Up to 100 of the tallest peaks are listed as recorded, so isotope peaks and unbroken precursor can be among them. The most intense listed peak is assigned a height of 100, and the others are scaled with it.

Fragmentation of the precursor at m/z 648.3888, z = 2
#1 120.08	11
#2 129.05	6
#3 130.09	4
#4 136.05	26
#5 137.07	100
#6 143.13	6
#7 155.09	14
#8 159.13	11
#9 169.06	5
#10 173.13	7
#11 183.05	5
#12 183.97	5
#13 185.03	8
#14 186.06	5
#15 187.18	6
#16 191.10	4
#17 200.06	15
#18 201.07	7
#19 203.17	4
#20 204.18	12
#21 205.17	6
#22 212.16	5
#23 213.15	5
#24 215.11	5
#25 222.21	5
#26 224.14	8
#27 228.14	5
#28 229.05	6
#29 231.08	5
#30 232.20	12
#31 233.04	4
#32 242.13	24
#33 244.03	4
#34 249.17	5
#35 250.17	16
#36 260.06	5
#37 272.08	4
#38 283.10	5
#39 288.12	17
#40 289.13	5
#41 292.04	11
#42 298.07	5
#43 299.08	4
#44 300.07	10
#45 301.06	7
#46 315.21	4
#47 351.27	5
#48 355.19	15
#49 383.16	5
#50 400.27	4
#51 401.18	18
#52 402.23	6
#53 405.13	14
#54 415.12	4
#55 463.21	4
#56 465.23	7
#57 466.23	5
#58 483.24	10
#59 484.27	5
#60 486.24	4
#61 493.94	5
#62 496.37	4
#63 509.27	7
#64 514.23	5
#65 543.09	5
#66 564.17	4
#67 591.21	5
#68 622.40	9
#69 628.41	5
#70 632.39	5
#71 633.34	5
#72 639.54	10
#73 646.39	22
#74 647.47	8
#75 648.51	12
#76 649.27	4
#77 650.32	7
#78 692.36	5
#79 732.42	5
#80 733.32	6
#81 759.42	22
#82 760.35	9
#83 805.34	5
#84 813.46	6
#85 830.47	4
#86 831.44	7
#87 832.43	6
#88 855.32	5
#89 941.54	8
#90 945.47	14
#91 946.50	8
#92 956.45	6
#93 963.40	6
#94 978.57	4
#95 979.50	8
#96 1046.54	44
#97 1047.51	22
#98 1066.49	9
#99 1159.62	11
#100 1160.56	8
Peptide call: K(+8.01)LTWLYQLSK(+8.01)
Probability: 99%
Modified residues: a heavy SILAC label on K1 and a heavy SILAC label on K10; Chemical formula: C50[13C]12H98N10[15N]4O15; Calculated monoisotopic mass: 1294.7620 Da; Error: +0.8 ppm; Intensity explained: 52%; Bonds covered: 9 of 9; From protein: Cullin-1 (CUL1, Q13616); Organism: Homo sapiens; Neutral mass: 1294.763 Da; Residues whose order the peaks leave open: none
Fragment annotation: 136.05 immonium Y, 137.07 y1-H2O, 155.09 y1, 159.13 immonium W, 222.21 a2, 224.14 y2-H2O, 232.20 b2-H2O, 242.13 y2, 250.17 b2, 351.27 b3, 355.19 y3, 465.23 y4-H2O, 483.24 y4, 509.27 a4, 622.40 a5, 628.41 y5-H2O, 632.39 b5-H2O, 639.54 parent-H2O++, 646.39 y5, 647.47 y5 iso1, 759.42 y6, 760.35 y6 iso1, 813.46 b6, 941.54 b7, 945.47 y7, 946.50 y7 iso1, 1046.54 y8, 1047.51 y8 iso1, 1159.62 y9, 1160.56 y9 iso1

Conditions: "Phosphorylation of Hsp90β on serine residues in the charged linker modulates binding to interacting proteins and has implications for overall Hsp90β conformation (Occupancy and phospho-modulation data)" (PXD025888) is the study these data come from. The sample is from Homo sapiens. Spectra were acquired on Orbitrap Fusion. The fragment scans are low resolution (about ±0.5 m/z).